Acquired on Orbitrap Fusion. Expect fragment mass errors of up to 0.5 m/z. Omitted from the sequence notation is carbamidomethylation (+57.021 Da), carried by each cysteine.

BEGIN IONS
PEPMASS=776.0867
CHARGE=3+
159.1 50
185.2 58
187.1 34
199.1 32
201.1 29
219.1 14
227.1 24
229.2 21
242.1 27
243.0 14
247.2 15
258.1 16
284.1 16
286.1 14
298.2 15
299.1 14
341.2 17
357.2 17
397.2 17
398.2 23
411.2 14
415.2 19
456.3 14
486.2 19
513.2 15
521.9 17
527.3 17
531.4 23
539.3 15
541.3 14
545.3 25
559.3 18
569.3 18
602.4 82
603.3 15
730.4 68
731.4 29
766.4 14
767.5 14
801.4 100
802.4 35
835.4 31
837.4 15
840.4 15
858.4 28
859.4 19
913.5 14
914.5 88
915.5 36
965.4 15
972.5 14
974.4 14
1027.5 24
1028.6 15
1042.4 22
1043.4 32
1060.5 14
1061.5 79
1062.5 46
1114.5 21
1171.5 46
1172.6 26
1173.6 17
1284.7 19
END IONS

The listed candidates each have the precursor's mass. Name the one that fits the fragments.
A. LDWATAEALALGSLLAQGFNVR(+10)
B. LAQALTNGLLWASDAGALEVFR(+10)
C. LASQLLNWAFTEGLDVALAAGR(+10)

Answer: A, LDWATAEALALGSLLAQGFNVR(+10). Matches (b and y ions) = 18 for A, 4 for B and 4 for C.

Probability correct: 0.99
Annotation: [(159.1, "Imm-W"), (185.2, "y1"), (201.1, "a2"), (229.2, "b2"), (284.1, "y2"), (397.2, "b3-H2O"), (398.2, "y3"), (415.2, "b3"), (486.2, "b4"), (521.9, "b10++"), (527.3, "y4-H2O"), (545.3, "y4"), (559.3, "a5"), (569.3, "b11-H2O++ or b5-H2O"), (602.4, "y5"), (603.3, "y5 isotope"), (730.4, "y6"), (731.4, "y6 isotope"), (801.4, "y7"), (802.4, "y7 isotope"), (835.4, "y16++"), (840.4, "b8-H2O"), (858.4, "b8"), (859.4, "b8 isotope"), (914.5, "y8"), (915.5, "y8 isotope"), (1027.5, "y9"), (1028.6, "y9 isotope"), (1042.4, "b10"), (1114.5, "y10"), (1171.5, "y11"), (1172.6, "y11 isotope"), (1284.7, "y12")]